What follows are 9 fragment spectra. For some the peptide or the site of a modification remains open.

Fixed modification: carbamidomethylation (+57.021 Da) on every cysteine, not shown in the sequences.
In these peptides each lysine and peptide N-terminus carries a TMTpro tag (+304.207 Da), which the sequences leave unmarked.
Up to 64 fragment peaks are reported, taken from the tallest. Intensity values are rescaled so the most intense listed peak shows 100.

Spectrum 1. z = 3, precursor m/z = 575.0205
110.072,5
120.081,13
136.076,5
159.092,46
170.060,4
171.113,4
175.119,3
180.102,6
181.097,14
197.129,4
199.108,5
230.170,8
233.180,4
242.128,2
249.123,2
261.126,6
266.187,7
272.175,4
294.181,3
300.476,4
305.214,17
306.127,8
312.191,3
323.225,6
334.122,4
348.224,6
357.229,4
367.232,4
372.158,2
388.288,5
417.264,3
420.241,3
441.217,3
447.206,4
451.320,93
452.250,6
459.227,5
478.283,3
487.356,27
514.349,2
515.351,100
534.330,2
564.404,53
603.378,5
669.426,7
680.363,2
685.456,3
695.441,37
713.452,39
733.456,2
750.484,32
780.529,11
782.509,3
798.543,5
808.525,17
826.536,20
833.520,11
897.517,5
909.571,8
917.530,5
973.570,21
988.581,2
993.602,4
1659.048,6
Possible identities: unassigned

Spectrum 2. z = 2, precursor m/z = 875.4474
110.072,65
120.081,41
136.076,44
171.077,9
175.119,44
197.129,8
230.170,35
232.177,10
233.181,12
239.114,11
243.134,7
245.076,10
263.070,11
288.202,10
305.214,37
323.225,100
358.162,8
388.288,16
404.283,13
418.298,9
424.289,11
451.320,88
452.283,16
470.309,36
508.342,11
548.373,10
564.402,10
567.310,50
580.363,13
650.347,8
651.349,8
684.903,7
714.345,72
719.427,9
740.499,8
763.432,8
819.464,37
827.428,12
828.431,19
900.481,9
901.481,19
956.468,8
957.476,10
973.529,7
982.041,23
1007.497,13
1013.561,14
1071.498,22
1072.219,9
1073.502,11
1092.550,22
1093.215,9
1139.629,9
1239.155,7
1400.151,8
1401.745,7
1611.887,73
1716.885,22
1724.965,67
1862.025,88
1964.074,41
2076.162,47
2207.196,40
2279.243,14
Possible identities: not identified

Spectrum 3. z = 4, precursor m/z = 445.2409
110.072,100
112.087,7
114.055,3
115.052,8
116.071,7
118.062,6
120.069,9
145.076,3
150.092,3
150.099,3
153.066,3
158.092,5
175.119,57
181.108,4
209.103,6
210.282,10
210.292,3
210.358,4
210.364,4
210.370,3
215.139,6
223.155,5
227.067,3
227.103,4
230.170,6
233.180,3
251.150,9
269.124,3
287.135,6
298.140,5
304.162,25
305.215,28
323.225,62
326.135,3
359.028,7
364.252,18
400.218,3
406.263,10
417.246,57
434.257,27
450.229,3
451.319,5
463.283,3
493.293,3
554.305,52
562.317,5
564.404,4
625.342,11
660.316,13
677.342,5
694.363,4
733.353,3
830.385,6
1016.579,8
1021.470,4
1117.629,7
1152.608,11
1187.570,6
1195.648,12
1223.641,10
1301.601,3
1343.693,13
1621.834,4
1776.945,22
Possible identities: unassigned

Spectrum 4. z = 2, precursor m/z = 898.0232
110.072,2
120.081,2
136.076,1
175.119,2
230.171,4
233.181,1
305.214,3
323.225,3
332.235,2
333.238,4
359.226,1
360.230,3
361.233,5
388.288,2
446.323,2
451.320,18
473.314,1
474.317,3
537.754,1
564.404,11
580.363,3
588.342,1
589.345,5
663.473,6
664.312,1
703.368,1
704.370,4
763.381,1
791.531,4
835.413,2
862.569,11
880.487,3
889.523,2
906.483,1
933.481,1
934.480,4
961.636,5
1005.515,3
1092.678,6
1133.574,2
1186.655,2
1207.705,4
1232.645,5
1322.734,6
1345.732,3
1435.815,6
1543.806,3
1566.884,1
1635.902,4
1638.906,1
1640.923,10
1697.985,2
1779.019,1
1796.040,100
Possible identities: no confident match

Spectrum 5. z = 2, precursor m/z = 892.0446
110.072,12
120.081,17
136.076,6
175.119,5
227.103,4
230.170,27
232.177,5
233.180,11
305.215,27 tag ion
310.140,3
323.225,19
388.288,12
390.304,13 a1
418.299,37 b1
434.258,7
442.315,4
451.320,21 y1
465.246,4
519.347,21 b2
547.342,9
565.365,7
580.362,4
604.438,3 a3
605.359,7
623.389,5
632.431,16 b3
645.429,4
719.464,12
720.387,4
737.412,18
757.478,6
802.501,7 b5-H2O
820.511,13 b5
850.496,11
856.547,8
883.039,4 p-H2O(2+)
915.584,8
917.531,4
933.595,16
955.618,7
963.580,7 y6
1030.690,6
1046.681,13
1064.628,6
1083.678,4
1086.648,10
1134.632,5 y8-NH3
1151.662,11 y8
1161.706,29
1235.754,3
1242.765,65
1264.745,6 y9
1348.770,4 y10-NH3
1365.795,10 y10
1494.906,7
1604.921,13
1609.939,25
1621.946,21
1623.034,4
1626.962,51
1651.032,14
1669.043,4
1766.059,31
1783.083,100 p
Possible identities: {"LTLTSSQSLPK": "55%", "LTLSTSQSLPK": "20%", "something else": "25%"}

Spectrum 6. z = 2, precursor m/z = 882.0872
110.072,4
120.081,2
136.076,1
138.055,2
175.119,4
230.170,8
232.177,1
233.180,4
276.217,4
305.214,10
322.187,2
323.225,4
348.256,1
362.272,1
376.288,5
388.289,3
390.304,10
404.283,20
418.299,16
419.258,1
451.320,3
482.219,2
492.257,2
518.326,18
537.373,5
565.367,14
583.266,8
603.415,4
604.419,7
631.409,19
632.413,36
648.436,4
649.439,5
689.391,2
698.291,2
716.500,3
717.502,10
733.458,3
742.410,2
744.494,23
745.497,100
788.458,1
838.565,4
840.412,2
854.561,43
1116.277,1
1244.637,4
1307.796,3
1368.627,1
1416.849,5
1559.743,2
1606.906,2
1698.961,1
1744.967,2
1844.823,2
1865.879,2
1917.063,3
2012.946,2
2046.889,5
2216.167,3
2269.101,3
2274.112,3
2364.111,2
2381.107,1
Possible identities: not identified

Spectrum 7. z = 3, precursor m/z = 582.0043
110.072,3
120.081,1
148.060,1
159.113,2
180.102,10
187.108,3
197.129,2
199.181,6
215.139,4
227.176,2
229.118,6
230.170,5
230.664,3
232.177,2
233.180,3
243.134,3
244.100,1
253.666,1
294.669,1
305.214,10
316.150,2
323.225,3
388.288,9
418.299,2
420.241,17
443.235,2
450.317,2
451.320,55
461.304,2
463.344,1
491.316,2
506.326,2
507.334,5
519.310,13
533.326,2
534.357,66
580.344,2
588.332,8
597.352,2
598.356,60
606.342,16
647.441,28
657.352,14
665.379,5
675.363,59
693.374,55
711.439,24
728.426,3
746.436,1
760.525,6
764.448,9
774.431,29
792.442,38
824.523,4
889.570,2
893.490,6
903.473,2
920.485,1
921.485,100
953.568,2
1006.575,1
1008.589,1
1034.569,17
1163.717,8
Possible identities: no confident match

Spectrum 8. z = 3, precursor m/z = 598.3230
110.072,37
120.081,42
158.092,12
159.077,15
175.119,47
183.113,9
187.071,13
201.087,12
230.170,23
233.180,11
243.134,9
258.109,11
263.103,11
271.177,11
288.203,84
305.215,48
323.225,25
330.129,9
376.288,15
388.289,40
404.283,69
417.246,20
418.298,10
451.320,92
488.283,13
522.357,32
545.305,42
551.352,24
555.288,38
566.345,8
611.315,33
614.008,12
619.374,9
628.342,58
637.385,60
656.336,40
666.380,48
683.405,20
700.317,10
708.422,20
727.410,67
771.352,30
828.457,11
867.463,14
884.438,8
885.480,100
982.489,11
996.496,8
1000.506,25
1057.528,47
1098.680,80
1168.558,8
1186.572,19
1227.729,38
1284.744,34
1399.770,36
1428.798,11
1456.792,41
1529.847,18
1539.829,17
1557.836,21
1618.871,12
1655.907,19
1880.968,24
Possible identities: unknown

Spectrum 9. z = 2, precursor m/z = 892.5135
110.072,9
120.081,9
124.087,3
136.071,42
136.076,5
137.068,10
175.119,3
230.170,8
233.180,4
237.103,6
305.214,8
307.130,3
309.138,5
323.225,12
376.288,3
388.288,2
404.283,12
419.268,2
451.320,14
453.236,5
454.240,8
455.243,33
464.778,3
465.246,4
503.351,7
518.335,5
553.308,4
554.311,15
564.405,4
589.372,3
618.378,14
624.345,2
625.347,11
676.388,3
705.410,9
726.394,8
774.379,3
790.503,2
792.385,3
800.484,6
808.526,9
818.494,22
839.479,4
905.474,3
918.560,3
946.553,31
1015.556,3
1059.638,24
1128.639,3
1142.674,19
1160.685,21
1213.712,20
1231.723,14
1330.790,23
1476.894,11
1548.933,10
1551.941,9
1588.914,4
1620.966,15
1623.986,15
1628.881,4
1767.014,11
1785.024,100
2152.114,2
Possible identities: unidentified

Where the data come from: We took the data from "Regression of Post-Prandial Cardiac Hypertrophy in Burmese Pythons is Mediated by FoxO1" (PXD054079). Sampled organism(s): Python bivittatus. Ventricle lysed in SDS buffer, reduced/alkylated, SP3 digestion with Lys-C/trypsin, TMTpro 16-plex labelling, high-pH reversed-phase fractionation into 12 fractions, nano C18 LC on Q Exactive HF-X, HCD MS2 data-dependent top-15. Proteins were cut into peptides with trypsin. Acquired on Q Exactive HF-X. Note that fragments of known charge are reported as if singly charged.